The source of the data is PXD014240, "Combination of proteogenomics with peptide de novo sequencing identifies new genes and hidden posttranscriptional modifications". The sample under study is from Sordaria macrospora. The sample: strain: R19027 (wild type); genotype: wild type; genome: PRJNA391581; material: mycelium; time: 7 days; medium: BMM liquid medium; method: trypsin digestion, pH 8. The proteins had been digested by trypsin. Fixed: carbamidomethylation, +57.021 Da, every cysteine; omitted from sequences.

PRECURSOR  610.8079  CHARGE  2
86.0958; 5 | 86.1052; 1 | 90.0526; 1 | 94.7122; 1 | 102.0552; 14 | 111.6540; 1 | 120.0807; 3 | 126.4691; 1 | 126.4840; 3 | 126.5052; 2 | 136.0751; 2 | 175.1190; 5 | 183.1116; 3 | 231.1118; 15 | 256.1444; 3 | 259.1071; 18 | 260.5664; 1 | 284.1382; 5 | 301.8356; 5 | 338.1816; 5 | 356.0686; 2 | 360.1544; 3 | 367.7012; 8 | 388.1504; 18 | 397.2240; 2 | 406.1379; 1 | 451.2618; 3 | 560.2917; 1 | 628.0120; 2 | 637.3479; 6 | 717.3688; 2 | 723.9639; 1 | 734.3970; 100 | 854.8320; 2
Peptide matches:
  [-17.0265]-QFEVPWLYR	0.99
Mods: cyclisation to pyroglutamate on the N-terminus | Molecular formula: C61H81N13O14 | Theoretical neutral mass: 1219.6026 Da | Error: -1.1 ppm | Bonds covered: 7 of 8 | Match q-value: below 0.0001 | Residues whose order the peaks leave open: Q1-F2
Annotation:
immonium L/I 86.10
immonium E 102.06
immonium F 120.08
immonium Y 136.08
y1 175.12
a2 231.11
int. PW-CO 256.14
b2 259.11
int. PW 284.14
y2 338.18
a3 360.15
y5 2+ 367.70
b3 388.15
int. PWL 397.22
y3 451.26
y4 637.35
y5-NH3 717.37
y5 734.40